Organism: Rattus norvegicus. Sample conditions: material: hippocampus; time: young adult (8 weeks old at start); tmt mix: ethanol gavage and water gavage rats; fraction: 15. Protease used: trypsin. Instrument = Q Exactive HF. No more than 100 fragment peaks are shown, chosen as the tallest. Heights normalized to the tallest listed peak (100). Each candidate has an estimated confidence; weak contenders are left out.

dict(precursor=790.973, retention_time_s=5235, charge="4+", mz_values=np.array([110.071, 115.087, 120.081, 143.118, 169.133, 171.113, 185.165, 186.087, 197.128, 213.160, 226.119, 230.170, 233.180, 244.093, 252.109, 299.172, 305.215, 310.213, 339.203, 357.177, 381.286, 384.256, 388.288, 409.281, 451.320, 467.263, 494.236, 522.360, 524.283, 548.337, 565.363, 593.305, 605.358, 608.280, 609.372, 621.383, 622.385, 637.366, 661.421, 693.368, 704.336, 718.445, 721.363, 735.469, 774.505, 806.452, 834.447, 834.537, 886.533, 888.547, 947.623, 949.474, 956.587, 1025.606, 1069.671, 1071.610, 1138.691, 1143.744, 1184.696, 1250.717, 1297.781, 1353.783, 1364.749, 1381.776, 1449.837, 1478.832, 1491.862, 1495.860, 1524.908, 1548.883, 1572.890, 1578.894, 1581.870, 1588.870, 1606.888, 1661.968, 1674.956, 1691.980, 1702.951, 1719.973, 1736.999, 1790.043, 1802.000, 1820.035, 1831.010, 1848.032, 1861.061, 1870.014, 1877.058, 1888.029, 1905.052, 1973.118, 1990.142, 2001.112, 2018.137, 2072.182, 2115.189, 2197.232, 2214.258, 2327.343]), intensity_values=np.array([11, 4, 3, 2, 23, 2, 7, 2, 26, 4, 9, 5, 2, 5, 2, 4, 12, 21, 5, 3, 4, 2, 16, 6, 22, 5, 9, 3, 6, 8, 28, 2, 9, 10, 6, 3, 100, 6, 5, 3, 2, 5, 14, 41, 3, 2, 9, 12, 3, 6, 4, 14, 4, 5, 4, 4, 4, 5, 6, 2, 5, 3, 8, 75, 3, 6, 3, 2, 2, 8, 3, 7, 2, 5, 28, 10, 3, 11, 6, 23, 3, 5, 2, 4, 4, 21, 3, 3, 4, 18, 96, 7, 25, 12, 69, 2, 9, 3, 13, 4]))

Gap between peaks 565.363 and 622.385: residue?
They sit 57.022 apart, and that matches glycine (G) (residue mass 57.021).

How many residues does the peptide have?
Its length is 23 residues.

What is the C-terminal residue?
Lysine [K].

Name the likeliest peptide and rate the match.
1. NELHNLLDK[TMTpro]PQLQGIPVLVLGNK[TMTpro] (firm, 99%)

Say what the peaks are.
- 110.071: imm. H
- 143.118: internal GI-CO
- 169.133: internal PV-CO
- 171.113: internal GI
- 185.165: internal VL-CO
- 186.087: internal QG
- 197.128: internal PV
- 213.160: internal VL
- 226.119: internal PQ
- 244.093: b2
- 252.109: internal HN
- 299.172: internal LQG
- 305.215: cleaved tag
- 310.213: internal IPV
- 339.203: internal PQL
- 357.177: b3
- 409.281: internal PVLV
- 451.320: y1
- 467.263: internal PQLQ
- 494.236: b4
- 524.283: internal PQLQG
- 548.337: y2-NH3
- 565.363: y2
- 605.358: y3-NH3
- 608.280: b5
- 622.385: y3
- 637.366: internal PQLQGI
- 661.421: internal LDK[TMTpro]
- 693.368: a6
- 704.336: b6-NH3
- 718.445: y4-NH3
- 721.363: b6
- 735.469: y4
- 774.505: internal LLDK[TMTpro]
- 806.452: a7
- 834.447: b7
- 834.537: y5
- 947.623: y6
- 949.474: b8
- 1143.744: y8
- 1353.783: a9
- 1364.749: b9-NH3
- 1381.776: b9
- 1478.832: b10
- 1578.894: a11
- 1588.870: b11-H2O
- 1606.888: b11
- 1691.980: a12
- 1702.951: b12-NH3
- 1719.973: b12
- 1820.035: a13
- 1831.010: b13-NH3
- 1848.032: b13
- 1877.058: a14
- 1888.029: b14-NH3
- 1905.052: b14
- 1990.142: a15
- 2001.112: b15-NH3
- 2018.137: b15
- 2115.189: b16
- 2197.232: b17-NH3
- 2214.258: b17
- 2327.343: b18

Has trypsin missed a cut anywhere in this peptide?
Count: 0.

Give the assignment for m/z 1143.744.
mz=1143.744; ion=y8; description=the last 8 residues (PVLVLGNK), charge 1+

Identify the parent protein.
ADP-ribosylation factor-like protein 8B (Arl8b, Q66HA6), residues 109 to 131 (other genes whose proteins hold it: 1).

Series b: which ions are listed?
b2, b3, b4, b5, b6, b7, b8, b9, b10, b11, b12, b13, b14, b15, b16, b17 and b18.